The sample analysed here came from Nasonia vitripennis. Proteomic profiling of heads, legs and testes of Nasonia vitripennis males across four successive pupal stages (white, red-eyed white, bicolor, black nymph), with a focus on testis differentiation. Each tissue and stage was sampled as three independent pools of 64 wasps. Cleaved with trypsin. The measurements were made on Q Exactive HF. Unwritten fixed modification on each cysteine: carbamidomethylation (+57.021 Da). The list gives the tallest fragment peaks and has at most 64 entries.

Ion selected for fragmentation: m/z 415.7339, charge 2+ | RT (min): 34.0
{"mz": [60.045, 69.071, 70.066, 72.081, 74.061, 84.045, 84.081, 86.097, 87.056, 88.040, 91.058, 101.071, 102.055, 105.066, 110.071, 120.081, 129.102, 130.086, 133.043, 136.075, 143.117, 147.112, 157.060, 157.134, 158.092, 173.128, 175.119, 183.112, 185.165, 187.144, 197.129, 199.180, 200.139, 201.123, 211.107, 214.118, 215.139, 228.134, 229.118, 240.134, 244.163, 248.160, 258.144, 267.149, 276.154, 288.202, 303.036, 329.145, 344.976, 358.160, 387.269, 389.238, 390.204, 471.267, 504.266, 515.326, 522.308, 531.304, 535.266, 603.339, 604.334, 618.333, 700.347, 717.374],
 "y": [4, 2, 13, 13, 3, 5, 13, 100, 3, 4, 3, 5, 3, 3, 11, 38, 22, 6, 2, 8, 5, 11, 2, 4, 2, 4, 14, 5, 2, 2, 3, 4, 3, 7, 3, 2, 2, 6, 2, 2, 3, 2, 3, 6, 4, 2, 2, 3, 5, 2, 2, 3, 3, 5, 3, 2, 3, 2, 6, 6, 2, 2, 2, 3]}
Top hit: INVDIEK
P(correct): 0.99
Mods: none | Formula: C36H63N9O13 | Error: -1.5 ppm | Backbone bonds with an ion: 6 of 6 | Protein match: Serpin domain-containing protein (A0A7M7QHV4) | Residues: 1105-1111 | Observed mass: 829.453 Da | Order taken from the database: none
Peak annotations: 147.112 [y(1) +K], 276.154 [y(2) +E], 389.238 [y(3) +I], 504.266 [y(4) +D], 603.339 [y(5) +V], 717.374 [y(6) +N], 228.134 [b(2) +IN], 129.102 [y(1)-18], 130.086 [y(1)-17], 258.144 [y(2)-18], 700.347 [y(6)-17], 211.107 [b(2)-17], 200.139 [a(2)], 329.145 [internal NVD], 358.160 [internal DIE], 72.081 [V immonium], 84.045 [E-18 immonium], 84.081 [K-17 immonium], 86.097 [L/I immonium], 87.056 [N immonium], 88.040 [D immonium], 102.055 [E immonium]